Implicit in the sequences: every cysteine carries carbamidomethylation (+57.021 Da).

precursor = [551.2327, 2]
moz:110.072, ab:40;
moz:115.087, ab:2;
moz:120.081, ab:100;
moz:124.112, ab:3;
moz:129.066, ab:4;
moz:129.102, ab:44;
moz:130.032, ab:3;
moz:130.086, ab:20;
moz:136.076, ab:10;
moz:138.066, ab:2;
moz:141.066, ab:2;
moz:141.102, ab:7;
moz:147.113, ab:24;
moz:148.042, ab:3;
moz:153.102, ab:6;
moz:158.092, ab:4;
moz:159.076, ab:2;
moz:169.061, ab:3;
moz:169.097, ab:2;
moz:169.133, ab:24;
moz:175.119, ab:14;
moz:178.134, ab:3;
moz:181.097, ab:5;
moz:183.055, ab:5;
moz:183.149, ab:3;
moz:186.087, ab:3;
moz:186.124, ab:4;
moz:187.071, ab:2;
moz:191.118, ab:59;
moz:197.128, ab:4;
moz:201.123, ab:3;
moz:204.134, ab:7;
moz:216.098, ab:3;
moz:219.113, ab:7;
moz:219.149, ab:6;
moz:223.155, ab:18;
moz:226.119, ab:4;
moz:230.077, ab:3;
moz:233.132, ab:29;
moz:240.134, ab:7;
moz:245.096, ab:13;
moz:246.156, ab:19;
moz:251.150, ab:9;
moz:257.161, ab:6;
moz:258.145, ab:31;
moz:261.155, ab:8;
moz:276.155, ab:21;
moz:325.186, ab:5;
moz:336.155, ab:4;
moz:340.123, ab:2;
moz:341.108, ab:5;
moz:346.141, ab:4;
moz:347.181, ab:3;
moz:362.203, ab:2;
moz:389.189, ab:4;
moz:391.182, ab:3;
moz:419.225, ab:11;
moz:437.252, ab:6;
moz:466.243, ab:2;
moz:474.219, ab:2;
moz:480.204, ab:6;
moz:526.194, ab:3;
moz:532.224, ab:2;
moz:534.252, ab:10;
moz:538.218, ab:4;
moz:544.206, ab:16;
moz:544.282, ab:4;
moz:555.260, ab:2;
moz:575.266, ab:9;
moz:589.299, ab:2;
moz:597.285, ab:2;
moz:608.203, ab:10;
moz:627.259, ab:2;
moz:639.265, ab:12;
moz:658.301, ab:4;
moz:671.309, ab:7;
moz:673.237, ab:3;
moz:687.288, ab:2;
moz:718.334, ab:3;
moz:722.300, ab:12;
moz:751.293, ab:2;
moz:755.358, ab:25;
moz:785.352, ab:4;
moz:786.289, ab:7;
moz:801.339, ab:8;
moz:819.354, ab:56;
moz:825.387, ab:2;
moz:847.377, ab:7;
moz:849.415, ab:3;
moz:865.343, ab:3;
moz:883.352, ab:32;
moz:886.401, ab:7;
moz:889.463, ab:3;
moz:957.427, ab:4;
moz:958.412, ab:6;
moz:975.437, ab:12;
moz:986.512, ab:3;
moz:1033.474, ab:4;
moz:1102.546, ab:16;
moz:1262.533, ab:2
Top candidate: AFPM[+15.9949]TM[+15.9949]DEK
How sure: firm
Elemental formula: C46H72N10O17S2; Theoretical neutral mass: 1100.4518 Da; Error: -0.9 ppm; Bond coverage: 6 of 8; Residues the ladder does not order: A1-F2, P3-M4
Annotated peaks: y1+ +K (147.113), y2+ +E (276.155), y3+ +D (391.182), y4+ +M[+15.9949] (538.218), y5+ +T (639.265), y7+ +PM[+15.9949] (883.352), b2+ +AF (219.113), y1-H2O+ (129.102), y1-NH3+ (130.086), y2-H2O+ (258.145), y4-CH4SO+ (474.219), y5-CH4SO+ (575.266), y6-CH4SO+ (722.300), y7-CH4SO+ (819.354), y7-H2O+ (865.343), a2+ (191.118), internal PM[+15.9949]T (346.141), internal PM[+15.9949]TM[+15.9949]D (608.203), imm. F (120.081)

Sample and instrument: The study's record names Spodoptera frugiperda and Trichoplusia ni. Digestion was done with trypsin. Charge deconvolution was applied to those fragments whose charge was readable.